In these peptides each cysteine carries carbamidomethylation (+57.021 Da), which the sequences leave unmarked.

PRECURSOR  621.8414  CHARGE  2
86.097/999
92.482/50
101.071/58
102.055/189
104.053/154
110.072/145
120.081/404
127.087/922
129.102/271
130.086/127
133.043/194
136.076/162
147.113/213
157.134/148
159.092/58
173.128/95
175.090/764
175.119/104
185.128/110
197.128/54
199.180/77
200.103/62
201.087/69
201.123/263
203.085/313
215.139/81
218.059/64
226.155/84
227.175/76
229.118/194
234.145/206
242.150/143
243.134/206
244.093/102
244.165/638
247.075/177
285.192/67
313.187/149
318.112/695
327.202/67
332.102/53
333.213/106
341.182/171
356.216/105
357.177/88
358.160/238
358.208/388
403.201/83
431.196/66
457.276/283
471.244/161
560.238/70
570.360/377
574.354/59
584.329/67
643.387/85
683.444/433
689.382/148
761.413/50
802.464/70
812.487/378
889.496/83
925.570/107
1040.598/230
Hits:
1. AMDLEIIVNPK [99%]
Elemental formula: C55H95N13O17S | Calculated monoisotopic mass: 1241.6690 Da | Intensity explained: 68% | Bond coverage: 9 of 10 | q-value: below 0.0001 | Neutral mass: 1241.668 Da
Marked peaks:
| m/z | ion |
|---|---|
| 147.113 | y1 |
| 244.165 | y2 |
| 358.208 | y3 |
| 457.276 | y4 |
| 570.360 | y5 |
| 683.444 | y6 |
| 812.487 | y7 |
| 925.570 | y8 |
| 1040.598 | y9 |
| 203.085 | b2 |
| 318.112 | b3 |
| 431.196 | b4 |
| 560.238 | b5 |
| 129.102 | y1-H2O |
| 130.086 | y1-NH3 |
| 226.155 | y2-H2O |
| 341.182 | y3-NH3 |
| 175.090 | a2 |
| 403.201 | a4 |
| 199.180 | II-CO internal |
| 201.123 | DL-CO internal |
| 215.139 | LE-CO internal |
| 227.175 | II internal |
| 229.118 | DL internal |
| 243.134 | LE internal |
| 247.075 | MD internal |
| 327.202 | IVN internal |
| 356.216 | LEI internal |
| 358.160 | DLE internal |
| 471.244 | DLEI internal |
| 86.097 | L/I immonium |
| 102.055 | E immonium |
| 104.053 | M immonium |

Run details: Sample organism: Dicentrarchus labrax. The sample: material: liver; time: 85 days of feeding. Proteins were cut into peptides with trypsin. Acquisition was done on Q Exactive.